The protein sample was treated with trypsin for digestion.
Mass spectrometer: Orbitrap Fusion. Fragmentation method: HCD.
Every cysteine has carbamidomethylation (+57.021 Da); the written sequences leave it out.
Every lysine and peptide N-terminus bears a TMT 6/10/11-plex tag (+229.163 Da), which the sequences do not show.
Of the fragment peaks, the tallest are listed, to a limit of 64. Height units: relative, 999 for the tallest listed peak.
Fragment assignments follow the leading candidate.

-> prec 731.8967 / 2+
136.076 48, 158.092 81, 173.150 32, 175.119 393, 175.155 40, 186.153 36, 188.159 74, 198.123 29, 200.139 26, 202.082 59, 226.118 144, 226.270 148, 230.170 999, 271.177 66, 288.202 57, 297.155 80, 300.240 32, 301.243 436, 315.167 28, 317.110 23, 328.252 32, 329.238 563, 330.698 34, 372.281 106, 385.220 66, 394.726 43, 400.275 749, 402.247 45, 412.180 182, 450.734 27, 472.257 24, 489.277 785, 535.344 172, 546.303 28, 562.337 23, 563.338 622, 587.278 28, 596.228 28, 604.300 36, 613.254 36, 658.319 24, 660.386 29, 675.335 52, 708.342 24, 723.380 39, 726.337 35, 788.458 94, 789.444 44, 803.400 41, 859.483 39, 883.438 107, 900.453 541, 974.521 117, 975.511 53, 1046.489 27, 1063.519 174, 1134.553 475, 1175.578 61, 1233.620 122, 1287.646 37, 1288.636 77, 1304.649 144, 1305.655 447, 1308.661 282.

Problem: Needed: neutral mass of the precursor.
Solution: In daltons, 1461.779, from (m/z − 1.00728) × 2.

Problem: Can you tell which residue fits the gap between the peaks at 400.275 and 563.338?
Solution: Between the peaks lies a gap of 163.063, matching tyrosine (Y), for which the residue mass is 163.063.

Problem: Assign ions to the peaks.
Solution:
- 175.12: y1 +R
- 288.20: y2 +L
- 402.25: y3 +N
- 489.28: y4 +S
- 604.30: y5 +D
- 675.34: y6 +A
- 803.40: y7 +Q
- 900.45: y8 +P
- 450.73: y8++
- 1063.52: y9 +Y
- 1134.55: y10 +A
- 329.24: b1 +V
- 400.28: b2 +A
- 563.34: b3 +Y
- 660.39: b4 +P
- 788.46: b5 +Q
- 859.48: b6 +A
- 974.52: b7 +D
- 1175.58: b9 +SN
- 158.09: y1-NH3
- 271.18: y2-NH3
- 385.22: y3-NH3
- 472.26: y4-NH3
- 587.28: y5-NH3
- 658.32: y6-NH3
- 883.44: y8-NH3
- 1046.49: y9-NH3
- 301.24: a1
- 372.28: a2
- 535.34: a3
- 723.38: prec-NH3++
- 198.12: int. PQ-CO
- 202.08: int. SN
- 226.12: int. PQ
- 297.16: int. PQA
- 315.17: int. SNL
- 317.11: int. DSN
- 412.18: int. PQAD
- 613.25: int. PQADSN
- 136.08: imm. Y
- 230.17: cleaved tag

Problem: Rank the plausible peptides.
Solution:
1) VAYPQADSNLR, 99%